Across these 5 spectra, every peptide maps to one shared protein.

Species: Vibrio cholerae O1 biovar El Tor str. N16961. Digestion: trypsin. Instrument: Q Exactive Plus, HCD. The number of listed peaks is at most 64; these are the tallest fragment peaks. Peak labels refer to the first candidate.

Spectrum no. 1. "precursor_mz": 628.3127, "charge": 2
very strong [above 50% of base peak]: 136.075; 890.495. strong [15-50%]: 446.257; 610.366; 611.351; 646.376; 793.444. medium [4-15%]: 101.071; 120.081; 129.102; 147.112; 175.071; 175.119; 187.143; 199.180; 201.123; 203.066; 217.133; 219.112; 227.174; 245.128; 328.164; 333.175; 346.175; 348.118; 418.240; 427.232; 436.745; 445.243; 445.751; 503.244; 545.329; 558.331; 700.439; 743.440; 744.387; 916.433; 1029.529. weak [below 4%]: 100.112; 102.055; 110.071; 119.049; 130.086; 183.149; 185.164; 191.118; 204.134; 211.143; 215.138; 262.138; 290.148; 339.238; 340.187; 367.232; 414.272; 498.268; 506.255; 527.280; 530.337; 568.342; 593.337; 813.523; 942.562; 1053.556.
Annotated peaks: y1 +K at 147.112 | y2 +D at 262.138 | y3 +A at 333.175 | y4 +L at 446.257 | y5 +V at 545.329 | y6 +T at 646.376 | y7 +F at 793.444 | y8 +P at 890.495 | y8++ at 445.751 | y9 +Y at 1053.556 | y9++ at 527.280 | b2 +DS at 203.066 | y1-H2O at 129.102 | y1-NH3 at 130.086 | y8-H2O++ at 436.745 | b3-H2O at 348.118 | a2 at 175.071 | TV internal at 201.123 | PF-CO internal at 217.133 | PF internal at 245.128 | PFT-H2O internal at 328.164 | PFT internal at 346.175 | PFTV internal at 445.243 | F immonium at 120.081 | Y immonium at 136.075
Shortlist: {"DSYPFTVLADK": "99%"}

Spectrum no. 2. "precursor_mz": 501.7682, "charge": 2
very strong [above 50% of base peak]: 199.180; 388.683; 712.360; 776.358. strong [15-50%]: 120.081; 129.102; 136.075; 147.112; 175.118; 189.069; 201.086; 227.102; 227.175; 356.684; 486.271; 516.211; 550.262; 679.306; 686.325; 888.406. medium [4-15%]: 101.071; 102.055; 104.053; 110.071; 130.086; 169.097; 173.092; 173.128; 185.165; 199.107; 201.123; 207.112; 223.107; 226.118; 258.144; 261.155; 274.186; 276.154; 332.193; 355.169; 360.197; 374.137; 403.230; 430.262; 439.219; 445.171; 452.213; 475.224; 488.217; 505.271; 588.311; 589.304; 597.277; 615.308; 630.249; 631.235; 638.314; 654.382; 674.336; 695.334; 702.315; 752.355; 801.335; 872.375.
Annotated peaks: y1 +K at 147.112 | y2 +N at 261.155 | y3 +A at 332.193 | y4 +A at 403.230 | y5 +M[+15.9949] at 550.262 | y6 +E at 679.306 | y7 +P at 776.358 | y7++ at 388.683 | b2 +LL at 227.175 | y1-H2O at 129.102 | y1-NH3 at 130.086 | y6-CH4SO at 615.308 | y7-CH4SO at 712.360 | y7-CH4SO++ at 356.684 | a2 at 199.180 | PEM[+15.9949] internal at 374.137 | PEM[+15.9949]A internal at 445.171 | PEM[+15.9949]AA internal at 516.211 | PEM[+15.9949]AAN internal at 630.249 | E immonium at 102.055 | M immonium at 104.053
Shortlist: {"LLPEM[+15.9949]AANK": "99%"}

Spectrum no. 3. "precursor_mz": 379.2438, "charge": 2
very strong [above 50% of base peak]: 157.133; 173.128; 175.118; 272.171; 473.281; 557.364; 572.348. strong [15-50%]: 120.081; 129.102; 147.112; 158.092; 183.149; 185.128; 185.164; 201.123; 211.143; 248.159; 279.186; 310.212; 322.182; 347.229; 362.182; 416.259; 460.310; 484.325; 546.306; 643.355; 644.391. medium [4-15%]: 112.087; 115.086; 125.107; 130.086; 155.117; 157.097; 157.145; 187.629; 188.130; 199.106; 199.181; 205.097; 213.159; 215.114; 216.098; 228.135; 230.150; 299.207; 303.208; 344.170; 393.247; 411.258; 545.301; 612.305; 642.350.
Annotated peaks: y1 +K at 147.112 | y2 +T at 248.159 | y3 +V at 347.229 | y4 +L at 460.310 | y5 +P at 557.364 | y5++ at 279.186 | y6 +S at 644.391 | b2 +LS at 201.123 | b4 +PL at 411.258 | y1-H2O at 129.102 | y1-NH3 at 130.086 | y2-H2O at 230.150 | b4-H2O at 393.247 | a2 at 173.128 | PLV internal at 310.212
Shortlist: {"LSPLVTK": "99%"}

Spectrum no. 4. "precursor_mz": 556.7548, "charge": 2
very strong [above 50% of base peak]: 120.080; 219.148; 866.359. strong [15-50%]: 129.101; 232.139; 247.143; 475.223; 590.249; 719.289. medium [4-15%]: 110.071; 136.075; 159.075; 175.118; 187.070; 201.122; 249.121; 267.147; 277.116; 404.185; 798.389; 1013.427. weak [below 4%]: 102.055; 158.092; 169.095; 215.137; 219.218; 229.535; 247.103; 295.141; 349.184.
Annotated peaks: y1 +R at 175.118 | y2 +G at 232.139 | y4 +GD at 404.185 | y5 +A at 475.223 | y6 +D at 590.249 | y7 +E at 719.289 | y8 +F at 866.359 | y9 +F at 1013.427 | b2 +VF at 247.143 | y1-NH3 at 158.092 | a2 at 219.148 | DA-CO internal at 159.075 | DA internal at 187.070 | FE-CO internal at 249.121 | FF-CO internal at 267.147 | FE internal at 277.116 | FF internal at 295.141 | E immonium at 102.055 | F immonium at 120.080
Shortlist: {"VFFEDAGDGR": "99%"}

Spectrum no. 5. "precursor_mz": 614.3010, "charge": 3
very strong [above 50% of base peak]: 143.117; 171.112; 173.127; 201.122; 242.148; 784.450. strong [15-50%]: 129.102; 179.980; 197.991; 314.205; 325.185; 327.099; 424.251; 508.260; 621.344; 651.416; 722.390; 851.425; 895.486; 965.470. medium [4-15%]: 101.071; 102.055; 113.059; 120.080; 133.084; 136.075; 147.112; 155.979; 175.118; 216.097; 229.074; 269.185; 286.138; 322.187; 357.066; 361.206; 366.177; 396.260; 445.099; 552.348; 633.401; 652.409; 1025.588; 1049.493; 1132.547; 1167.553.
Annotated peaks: y1 +R at 175.118 | y2 +F at 322.187 | y3 +W at 508.260 | y4 +L at 621.344 | y5 +T at 722.390 | y6 +E at 851.425 | y7 +N at 965.470 | y9 +TT at 1167.553 | b2 +VA at 171.112 | b3 +A at 242.148 | y8-NH3 at 1049.493 | a2 at 143.117 | AVD internal at 286.138 | E immonium at 102.055 | F immonium at 120.080
Shortlist: {"VAAVDAM[+15.9949]TTNETLWFR": "99%"}

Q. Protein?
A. Chemotaxis protein methyltransferase 1 (cheR1, Q9KQ06).

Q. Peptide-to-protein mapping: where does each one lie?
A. LSPLVTK (38-44), VAAVDAMTTNETLWFR (67-82), DSYPFTVLADK (83-93), LLPEMAANK (94-102), VFFEDAGDGR (175-184).

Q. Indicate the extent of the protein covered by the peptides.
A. 53 of 275 residues, which is 19%.